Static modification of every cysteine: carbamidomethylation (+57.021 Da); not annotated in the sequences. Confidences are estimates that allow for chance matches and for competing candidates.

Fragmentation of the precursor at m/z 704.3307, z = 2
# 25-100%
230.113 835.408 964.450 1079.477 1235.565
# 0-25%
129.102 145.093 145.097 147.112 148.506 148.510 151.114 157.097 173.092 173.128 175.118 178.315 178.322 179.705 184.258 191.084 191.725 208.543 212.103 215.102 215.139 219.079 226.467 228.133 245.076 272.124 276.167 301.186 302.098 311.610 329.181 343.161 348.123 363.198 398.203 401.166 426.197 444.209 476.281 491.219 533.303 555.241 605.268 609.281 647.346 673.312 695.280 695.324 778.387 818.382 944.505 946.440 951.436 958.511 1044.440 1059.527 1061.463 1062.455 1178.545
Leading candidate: TAGVDEGMNGLSTR
Conf.: 0.99
Chemical formula: C55H94N18O23S
Intensity explained: 87%
Observed mass: 1406.647 Da
Termini: one end was not made by the enzyme
Residues whose order the peaks leave open: T1-A2
Labelled peaks: 1079.477 y10 | 835.408 y8 | 230.113 b3 | 1235.565 y12 | 964.450 y9 | 145.097 a2 | 173.092 b2 | 301.186 a4 | 647.346 y6 | 129.102 internal GV-CO | 533.303 y5 | 363.198 y3 | 778.387 y7 | 1178.545 y11 | 329.181 b4 | 272.124 internal GVD | 175.118 y1 | 946.440 y9-H2O | 157.097 internal GV | 1062.455 y10-NH3 | 276.167 y2 | 245.076 internal DE | 818.382 y8-NH3 | 426.197 b5-H2O | 302.098 internal DEG | 695.324 precursor-H2O^2 | 444.209 b5 | 1061.463 y10-H2O | 476.281 y4 | 228.133 internal AGV | 609.281 y12-H2O^2 | 555.241 b6-H2O | 343.161 internal AGVD | 401.166 internal GVDE | 212.103 b3-H2O | 215.102 internal VD

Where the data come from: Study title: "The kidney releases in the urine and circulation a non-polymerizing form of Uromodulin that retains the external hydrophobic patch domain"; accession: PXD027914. Protease for the digest: trypsin. Precursors were fragmented using HCD.